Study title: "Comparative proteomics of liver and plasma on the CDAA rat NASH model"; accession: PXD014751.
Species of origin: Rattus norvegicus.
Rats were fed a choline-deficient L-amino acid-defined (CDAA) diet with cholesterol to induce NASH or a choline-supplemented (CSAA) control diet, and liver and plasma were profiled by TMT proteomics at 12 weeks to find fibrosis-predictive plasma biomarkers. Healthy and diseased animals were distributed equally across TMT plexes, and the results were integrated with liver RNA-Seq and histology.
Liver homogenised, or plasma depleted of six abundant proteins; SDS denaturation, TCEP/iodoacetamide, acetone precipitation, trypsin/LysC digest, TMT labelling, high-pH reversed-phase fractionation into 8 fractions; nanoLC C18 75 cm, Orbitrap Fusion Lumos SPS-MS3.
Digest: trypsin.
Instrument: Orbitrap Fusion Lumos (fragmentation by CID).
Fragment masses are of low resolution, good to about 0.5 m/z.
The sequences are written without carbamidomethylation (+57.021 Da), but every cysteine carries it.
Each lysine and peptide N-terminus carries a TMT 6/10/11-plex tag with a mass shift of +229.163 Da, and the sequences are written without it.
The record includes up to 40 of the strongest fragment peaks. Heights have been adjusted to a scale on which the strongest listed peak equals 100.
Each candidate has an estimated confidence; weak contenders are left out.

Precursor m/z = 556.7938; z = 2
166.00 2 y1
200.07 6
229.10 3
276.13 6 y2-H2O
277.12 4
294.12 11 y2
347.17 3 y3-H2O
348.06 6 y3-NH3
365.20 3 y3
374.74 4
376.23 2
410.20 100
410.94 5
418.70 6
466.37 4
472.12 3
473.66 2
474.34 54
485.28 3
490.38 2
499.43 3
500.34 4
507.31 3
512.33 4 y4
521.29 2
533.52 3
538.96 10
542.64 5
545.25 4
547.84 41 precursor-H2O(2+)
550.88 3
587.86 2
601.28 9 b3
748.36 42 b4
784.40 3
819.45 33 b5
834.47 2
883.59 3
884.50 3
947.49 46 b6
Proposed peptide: LEEFAQF
P(correct): 0.99
Not ruled out: -
PTMs: only the fixed ones | Calculated mass: 1111.5753 Da | Explained intensity: 46% | Cleavages seen: 4 of 6 | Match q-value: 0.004 | Observed mass: 1111.573 Da | Residues whose order the peaks leave open: L1-E3